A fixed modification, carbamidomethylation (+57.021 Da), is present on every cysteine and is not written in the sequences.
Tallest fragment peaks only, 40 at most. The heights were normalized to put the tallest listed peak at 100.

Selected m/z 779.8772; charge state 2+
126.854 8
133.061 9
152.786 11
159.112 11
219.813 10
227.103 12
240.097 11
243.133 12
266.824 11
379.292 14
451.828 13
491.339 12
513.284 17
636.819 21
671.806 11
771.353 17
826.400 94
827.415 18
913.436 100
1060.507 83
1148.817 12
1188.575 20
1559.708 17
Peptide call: LEQQFSPESPGSPR (highly likely)
Modified residues: none; Cleavages seen: 6 of 13; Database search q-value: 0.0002; Protein: Nucleolar protein 6 (LOC113493779, A0A7E5VH03); Precursor neutral mass: 1557.740 Da; Residues whose order the peaks leave open: L1-E2, P7-S9, P10-R14
Identified fragments:
513.284	y5
826.400	y8
913.436	y9
1060.507	y10
1188.575	y11
243.133	b2
771.353	parent-NH3++
227.103	internal PE

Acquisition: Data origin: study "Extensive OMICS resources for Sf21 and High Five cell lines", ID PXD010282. The study covers Spodoptera frugiperda and Trichoplusia ni. Recorded for this sample: strain: High Five; material: cells; extract: tryptic peptides, high pH reversed-phase prefractionated; method: MaxQuant Andromeda peak list, HCD FTMS. Enzyme: trypsin. These are deconvoluted peaks, so an ion of higher charge, the precursor included, can appear at its 1+ m/z.